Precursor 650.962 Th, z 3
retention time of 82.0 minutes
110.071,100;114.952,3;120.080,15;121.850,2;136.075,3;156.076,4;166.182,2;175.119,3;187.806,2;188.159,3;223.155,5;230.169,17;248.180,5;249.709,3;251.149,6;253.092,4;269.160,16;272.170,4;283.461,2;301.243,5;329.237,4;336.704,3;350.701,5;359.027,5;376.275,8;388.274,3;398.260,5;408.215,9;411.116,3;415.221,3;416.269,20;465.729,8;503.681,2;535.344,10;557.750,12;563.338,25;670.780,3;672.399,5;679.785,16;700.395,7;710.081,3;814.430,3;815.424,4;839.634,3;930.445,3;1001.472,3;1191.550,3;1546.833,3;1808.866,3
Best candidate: [+229.1629]-VSFHDDS[+79.9663]DEDLLHI
Match probability: 99%
PTMs: a TMT 6/10/11-plex tag on the N-terminus and phosphorylation on S7
Formula: C79[13C]4H125N19[15N]O32P
Monoisotopic mass: 1949.8611 Da
Matched intensity: 77%
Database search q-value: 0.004
Measured neutral mass: 1949.864 Da
Cleavage: one end was not made by the enzyme
Peak assignments: 269.160 is y2, 329.237 is b1, 416.269 is b2, 563.338 is b3, 700.395 is b4, 350.701 is b4^2, 815.424 is b5, 408.215 is b5^2, 930.445 is b6, 465.729 is b6^2, 251.149 is y2-H2O, 398.260 is b2-H2O, 557.750 is b8-H3PO4^2, 679.785 is b10-H3PO4^2, 301.243 is a1, 388.274 is a2, 535.344 is a3, 672.399 is a4, 253.092 is int. HD, 110.071 is imm. H, 120.080 is imm. F, 230.169 is cleaved tag

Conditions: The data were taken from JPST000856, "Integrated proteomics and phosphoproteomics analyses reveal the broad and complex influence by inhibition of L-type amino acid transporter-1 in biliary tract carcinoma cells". The sample was taken from Homo sapiens. Sample details: strain: KKU-100; material: biliary tract cancer cells; extract: IMAC phosphopeptide enrichment. Protease: trypsin. The measurements were made on Q Exactive.